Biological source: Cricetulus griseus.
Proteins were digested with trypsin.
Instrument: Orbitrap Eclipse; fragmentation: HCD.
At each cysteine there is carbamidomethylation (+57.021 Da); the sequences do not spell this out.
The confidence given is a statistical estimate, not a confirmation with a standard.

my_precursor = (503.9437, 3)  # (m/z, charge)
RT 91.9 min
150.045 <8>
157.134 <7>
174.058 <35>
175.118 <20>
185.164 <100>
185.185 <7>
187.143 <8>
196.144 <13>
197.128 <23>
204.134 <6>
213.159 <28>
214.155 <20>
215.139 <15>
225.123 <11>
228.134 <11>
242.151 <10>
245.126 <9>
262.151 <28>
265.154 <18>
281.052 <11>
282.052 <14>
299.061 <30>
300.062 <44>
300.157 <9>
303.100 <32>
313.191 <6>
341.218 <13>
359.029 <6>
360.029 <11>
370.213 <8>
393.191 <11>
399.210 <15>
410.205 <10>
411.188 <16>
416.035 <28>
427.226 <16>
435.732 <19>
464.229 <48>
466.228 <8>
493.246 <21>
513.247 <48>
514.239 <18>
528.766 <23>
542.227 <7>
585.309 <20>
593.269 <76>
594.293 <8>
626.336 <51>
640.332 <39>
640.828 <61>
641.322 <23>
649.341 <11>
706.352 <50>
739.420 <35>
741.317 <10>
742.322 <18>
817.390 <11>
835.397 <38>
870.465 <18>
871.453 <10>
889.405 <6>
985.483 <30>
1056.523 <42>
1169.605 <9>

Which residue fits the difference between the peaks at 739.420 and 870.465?
With a residue mass of 131.040, methionine (M) matches the gap of 131.045.

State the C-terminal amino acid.
Arginine (R).

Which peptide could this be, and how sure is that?
LVQLADMLLNHSR
Reliability: 99%

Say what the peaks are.
175.118  y1
262.151  y2
399.210  y3
513.247  y4
626.336  y5
739.420  y6
370.213  y6++
870.465  y7
435.732  y7++
985.483  y8
493.246  y8++
1056.523  y9
528.766  y9++
1169.605  y10
585.309  y10++
649.341  y11++
213.159  b2
341.218  b3
245.126  y2-NH3
427.226  y7-NH3++
640.332  y11-H2O++
640.828  y11-NH3++
185.164  a2
214.155  internal-QL-CO
228.134  internal-VQ
242.151  internal-QL
300.157  internal-LAD